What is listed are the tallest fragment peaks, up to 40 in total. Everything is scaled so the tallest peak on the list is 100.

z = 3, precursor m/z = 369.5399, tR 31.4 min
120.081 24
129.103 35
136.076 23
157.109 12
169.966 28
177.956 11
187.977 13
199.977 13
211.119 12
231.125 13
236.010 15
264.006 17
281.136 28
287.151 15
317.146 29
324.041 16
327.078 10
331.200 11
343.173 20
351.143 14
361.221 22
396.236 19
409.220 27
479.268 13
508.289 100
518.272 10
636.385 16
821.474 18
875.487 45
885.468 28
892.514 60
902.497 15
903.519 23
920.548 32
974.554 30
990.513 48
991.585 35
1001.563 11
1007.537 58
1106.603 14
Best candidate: DARQKFRSV
Certainty: high, 99%
Theoretical neutral mass: 1105.5992 Da | Share of listed intensity explained: 36% | Cleavages seen: 7 of 8 | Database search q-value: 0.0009 | Species: Homo sapiens
Identified fragments:
120.081 24 imm F
129.103 35 ?
136.076 23 ?
157.109 12 ?
169.966 28 ?
177.956 11 ?
187.977 13 ?
199.977 13 ?
211.119 12 ?
231.125 13 ?
236.010 15 ?
264.006 17 ?
281.136 28 ?
287.151 15 ?
317.146 29 ?
324.041 16 ?
327.078 10 ?
331.200 11 y8 3+
343.173 20 b3
351.143 14 ?
361.221 22 y3
396.236 19 ?
409.220 27 ?
479.268 13 ?
508.289 100 y4
518.272 10 ?
636.385 16 y5
821.474 18 ?
875.487 45 ?
885.468 28 b7-NH3
892.514 60 ?
902.497 15 b7
903.519 23 y7-NH3
920.548 32 y7
974.554 30 y8-NH3
990.513 48 ?
991.585 35 y8
1001.563 11 ?
1007.537 58 ?
1106.603 14 ?

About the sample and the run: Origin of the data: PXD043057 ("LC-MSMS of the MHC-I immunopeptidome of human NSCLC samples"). The sample was obtained from Homo sapiens. The analysis was done without digesting the sample with a protease. The measurements were made on orbitrap.